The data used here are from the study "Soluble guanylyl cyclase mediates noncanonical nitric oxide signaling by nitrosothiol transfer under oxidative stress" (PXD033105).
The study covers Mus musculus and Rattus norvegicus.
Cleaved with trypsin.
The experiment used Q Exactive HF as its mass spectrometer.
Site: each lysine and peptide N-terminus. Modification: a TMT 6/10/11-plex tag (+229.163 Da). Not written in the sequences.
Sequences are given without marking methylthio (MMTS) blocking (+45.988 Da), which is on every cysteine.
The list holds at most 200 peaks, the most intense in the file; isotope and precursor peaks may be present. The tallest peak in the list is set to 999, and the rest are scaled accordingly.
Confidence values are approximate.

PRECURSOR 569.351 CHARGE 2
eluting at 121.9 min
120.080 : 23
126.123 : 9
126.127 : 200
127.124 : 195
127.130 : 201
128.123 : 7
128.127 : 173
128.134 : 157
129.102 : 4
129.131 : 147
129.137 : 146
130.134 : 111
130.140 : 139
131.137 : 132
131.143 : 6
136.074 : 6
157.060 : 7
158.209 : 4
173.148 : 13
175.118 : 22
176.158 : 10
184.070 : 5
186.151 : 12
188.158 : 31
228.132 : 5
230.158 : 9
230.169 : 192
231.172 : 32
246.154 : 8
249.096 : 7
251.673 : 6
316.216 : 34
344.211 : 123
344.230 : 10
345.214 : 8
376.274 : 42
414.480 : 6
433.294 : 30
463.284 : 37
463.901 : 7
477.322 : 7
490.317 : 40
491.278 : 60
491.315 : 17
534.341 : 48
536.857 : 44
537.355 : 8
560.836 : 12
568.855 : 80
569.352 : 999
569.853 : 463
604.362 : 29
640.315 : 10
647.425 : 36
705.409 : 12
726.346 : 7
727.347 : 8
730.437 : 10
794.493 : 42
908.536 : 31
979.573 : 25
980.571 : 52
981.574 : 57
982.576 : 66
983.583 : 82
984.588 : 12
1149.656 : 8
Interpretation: GGFTLGK - 45%; or GGFLTGK - 40%
The order of two neighbouring residues is in doubt.
Ions assigned (first sequence): parent^2 at 569.352 | parent^2 isotope at 569.853 | tag reporter at 127.130 | tag reporter at 126.127 | tag reporter at 127.124 | cleaved tag at 230.169 | tag reporter at 128.127 | tag reporter at 128.134 | tag reporter at 129.131 | tag reporter at 129.137 | tag reporter at 130.140 | tag reporter at 131.137 | b2 at 344.211 | tag reporter at 130.134 | b3 at 491.278 | y5 at 794.493 | y1 at 376.274 | a3 at 463.284 | y4 at 647.425 | a2 at 316.216 | cleaved tag isotope at 231.172 | y2 at 433.294 | imm F at 120.080 | b5 at 705.409 | parent-NH3^2 at 560.836 | tag reporter at 126.123 | b2 isotope at 345.214 | tag reporter at 128.123 | tag reporter at 131.143